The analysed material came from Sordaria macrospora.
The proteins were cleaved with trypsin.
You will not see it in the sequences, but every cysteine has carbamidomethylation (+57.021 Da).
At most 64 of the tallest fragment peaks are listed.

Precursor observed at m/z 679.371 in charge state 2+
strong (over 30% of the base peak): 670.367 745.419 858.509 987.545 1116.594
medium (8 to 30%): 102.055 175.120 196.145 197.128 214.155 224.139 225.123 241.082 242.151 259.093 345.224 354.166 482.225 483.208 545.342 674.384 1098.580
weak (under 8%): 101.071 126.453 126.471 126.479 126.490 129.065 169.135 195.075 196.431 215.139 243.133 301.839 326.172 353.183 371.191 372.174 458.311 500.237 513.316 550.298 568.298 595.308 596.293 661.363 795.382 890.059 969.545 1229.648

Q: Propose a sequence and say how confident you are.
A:
- QLEEIAESLGLR (0.99)

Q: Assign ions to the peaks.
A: a1+ at 101.071, imm(E) at 102.055, y1+ at 175.120, a2+ at 214.155, LE-CO internal at 215.139, b2-H2O+ at 224.139, b2-NH3+ at 225.123, EE-H2O internal at 241.082, b2+ at 242.151, LE internal at 243.133, EE internal at 259.093, y3+ at 345.224, b3-H2O+ at 353.183, b3-NH3+ at 354.166, b3+ at 371.191, LEE internal at 372.174, y4+ at 458.311, b4-H2O+ at 482.225, b4-NH3+ at 483.208, b4+ at 500.237, y5+ at 545.342, b5-H2O+ at 595.308, b5-NH3+ at 596.293, precursor-H2O++ at 670.367, y6+ at 674.384, y7+ at 745.419, b7-H2O+ at 795.382, y8+ at 858.509, y9-H2O+ at 969.545, y9+ at 987.545, y10-H2O+ at 1098.580, y10+ at 1116.594

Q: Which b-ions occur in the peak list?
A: b2, b3 and b4.

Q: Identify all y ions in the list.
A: y1, y3, y4, y5, y6, y7, y8, y9 and y10.

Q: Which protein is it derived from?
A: Glutamate synthase [NADH] (SMACR_02431, A0A8S8ZNE8), residues 146 to 157.